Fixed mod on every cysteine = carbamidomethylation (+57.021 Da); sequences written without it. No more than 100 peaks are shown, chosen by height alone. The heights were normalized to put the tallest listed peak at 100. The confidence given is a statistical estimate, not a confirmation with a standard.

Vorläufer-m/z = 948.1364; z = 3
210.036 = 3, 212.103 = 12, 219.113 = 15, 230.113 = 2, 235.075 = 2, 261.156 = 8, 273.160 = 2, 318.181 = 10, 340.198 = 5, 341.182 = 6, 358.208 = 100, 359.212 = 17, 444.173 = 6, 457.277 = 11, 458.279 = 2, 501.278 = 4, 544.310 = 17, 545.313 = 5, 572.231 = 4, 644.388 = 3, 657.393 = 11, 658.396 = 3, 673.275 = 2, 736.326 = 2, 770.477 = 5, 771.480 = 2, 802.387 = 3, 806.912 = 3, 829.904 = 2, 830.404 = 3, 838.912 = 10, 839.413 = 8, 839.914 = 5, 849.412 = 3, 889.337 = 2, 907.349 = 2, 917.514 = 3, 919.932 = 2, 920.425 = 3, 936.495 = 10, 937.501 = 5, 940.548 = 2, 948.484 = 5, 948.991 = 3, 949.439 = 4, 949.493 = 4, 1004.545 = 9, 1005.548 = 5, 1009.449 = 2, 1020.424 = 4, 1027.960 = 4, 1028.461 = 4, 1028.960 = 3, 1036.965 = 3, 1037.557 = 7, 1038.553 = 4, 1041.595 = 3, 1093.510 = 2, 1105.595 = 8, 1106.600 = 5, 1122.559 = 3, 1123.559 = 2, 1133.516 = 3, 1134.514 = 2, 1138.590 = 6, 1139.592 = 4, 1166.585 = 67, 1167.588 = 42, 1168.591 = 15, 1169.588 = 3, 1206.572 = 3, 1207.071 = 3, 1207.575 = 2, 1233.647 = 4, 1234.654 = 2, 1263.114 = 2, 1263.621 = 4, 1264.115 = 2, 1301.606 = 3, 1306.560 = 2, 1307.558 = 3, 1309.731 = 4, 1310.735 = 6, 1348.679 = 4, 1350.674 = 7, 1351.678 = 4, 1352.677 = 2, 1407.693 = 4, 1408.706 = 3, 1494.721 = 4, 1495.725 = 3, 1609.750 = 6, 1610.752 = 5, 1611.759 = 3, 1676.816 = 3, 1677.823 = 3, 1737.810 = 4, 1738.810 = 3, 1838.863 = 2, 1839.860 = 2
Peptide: FAVIGRYETEPSGSDQTSM[Oxidation]ILSVPNK
Assignment confidence: 0.99
Modifications: oxidation on M19
Chemical formula: C123H196N32O43S
Calculated monoisotopic mass: 2841.3855 Da
Mass error: +0.7 ppm
Matched intensity: 87%
Backbone bonds with an ion: 19 of 25
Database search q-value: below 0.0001
Organism: Cupriavidus necator
Neutral mass: 2841.387 Da
Peak identities:
y2 261.16
y3 358.21
y4 457.28
y5 544.31
y6 657.39
y7 770.48
y8 917.51
y9 1004.55
y10 1105.60
y11 1233.65
y12 1348.68
y16 1676.82
y16(2+) 838.91
y22(2+) 1206.57
y23(2+) 1263.11
b2 219.11
b3 318.18
b6 644.39
b8 936.50
b10 1166.59
b12 1350.67
b13 1407.69
b14 1494.72
b15 1609.75
b16 1737.81
b17 1838.86
b17(2+) 919.93
b19(2+) 1036.97
b20(2+) 1093.51
y3-H2O 340.20
y3-NH3 341.18
y9-CH4SO 940.55
y10-CH4SO 1041.60
y16-CH4SO(2+) 806.91
y16-H2O(2+) 829.90
y16-NH3(2+) 830.40
b19-H2O(2+) 1027.96
a10 1138.59
int(PN) 212.10
int(QT) 230.11
int(SM[Oxidation]) 235.08
int(PSGSD) 444.17
int(PSGSDQ) 572.23
y3 iso1 359.21
y4 iso1 458.28
y5 iso1 545.31
y6 iso1 658.40
y7 iso1 771.48
y16(2+) iso1 839.41
y16(2+) iso2 839.91
b8 iso1 937.50
y9 iso1 1005.55
b19-H2O(2+) iso1 1028.46
b19-H2O(2+) iso2 1028.96
y10 iso1 1106.60
a10 iso1 1139.59
b10 iso1 1167.59
b10 iso2 1168.59
b10 iso3 1169.59
y22(2+) iso1 1207.07
y22(2+) iso2 1207.58
y11 iso1 1234.65
y23(2+) iso1 1263.62
y23(2+) iso2 1264.12
b12 iso1 1351.68
b12 iso2 1352.68
b13 iso1 1408.71
b14 iso1 1495.73
b15 iso1 1610.75
b15 iso2 1611.76
y16 iso1 1677.82
b16 iso1 1738.81
b17 iso1 1839.86

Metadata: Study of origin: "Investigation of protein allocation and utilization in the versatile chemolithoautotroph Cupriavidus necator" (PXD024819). The biological source of the sample is Cupriavidus necator H16. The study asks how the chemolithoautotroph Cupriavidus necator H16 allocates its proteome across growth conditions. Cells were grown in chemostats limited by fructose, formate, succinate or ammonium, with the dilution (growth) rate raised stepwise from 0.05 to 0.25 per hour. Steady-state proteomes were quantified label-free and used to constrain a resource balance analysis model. Sample conditions: strain: H16 (DSM 428); genome: GCA_000009285.2; material: whole cells; setting: chemostat steady state; medium: minimal medium, ammonium limitation (fructose carbon source); dilution rate: 0.25 per hour. Digested with trypsin. Acquisition: HCD on Q Exactive HF.